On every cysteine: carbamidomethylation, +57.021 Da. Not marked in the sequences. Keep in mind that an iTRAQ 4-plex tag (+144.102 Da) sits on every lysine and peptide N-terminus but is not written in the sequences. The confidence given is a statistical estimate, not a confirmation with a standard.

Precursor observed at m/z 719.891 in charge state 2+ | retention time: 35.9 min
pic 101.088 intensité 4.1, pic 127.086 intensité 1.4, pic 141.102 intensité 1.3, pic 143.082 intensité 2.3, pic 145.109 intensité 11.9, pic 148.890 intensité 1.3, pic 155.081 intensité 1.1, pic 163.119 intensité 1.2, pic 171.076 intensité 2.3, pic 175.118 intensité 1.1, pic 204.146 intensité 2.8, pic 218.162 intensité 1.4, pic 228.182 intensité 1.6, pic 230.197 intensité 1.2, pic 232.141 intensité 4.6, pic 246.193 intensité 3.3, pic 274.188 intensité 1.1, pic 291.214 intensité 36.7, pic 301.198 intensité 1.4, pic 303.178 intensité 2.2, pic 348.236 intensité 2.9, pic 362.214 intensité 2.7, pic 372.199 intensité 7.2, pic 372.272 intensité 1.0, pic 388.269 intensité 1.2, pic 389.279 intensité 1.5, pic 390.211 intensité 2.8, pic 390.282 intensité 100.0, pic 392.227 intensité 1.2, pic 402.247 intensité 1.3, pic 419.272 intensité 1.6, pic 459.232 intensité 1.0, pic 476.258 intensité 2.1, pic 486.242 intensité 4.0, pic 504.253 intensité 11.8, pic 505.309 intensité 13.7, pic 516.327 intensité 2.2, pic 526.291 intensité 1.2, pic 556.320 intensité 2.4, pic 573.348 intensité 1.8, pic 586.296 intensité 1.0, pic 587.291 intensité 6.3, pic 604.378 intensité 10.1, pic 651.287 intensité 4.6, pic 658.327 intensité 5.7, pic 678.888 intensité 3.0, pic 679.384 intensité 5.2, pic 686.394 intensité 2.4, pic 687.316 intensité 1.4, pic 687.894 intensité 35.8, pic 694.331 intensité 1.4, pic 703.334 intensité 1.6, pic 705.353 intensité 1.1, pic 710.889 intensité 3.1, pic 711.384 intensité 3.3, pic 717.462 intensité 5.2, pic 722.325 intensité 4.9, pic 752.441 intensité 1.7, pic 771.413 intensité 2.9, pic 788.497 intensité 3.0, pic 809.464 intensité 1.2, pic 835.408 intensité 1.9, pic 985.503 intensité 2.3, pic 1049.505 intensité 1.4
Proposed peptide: SASNM[Oxidation]AIVDVK (0.99)
Mods: oxidation on M5; Share of listed intensity explained: 83%; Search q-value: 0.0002; Protein match: Alpha-2-macroglobulin (A2M, P01023); Residues: 1374-1384; Residues the ladder does not order: none
Annotated peaks:
  145.109 cleaved tag
  204.146 a1
  232.141 b1
  274.188 y1-NH3
  291.214 y1
  303.178 b2
  362.214 a3
  372.199 b3-H2O
  372.272 y2-H2O
  390.211 b3
  390.282 y2
  476.258 a4
  486.242 b4-H2O
  504.253 b4
  505.309 y3
  587.291 b5-CH4SO
  604.378 y4
  651.287 b5
  658.327 b6-CH4SO
  687.894 p-CH4SO++
  694.331 a6
  710.889 p-H2O++
  711.384 p-NH3++
  717.462 y5
  722.325 b6
  771.413 b7-CH4SO
  788.497 y6
  835.408 b7
  985.503 b9-CH4SO
  1049.505 b9

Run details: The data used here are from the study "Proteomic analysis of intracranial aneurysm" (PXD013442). Material from Homo sapiens was analysed. The study examines the proteomic basis of intracranial aneurysm formation, rupture and subsequent cerebral vasospasm. Pooled brain vessel tissue and serum from three patient subgroups with intracranial aneurysm and a control group without cerebrovascular disorder were compared by iTRAQ labelling, with each run holding all four groups. Recorded for this sample: material: brain vessel tissue; groups in itraq mix: control and three intracranial aneurysm subgroups (pooled). Peptides were produced with trypsin as the protease. Spectra were acquired by HCD fragmentation; the instrument was LTQ Orbitrap.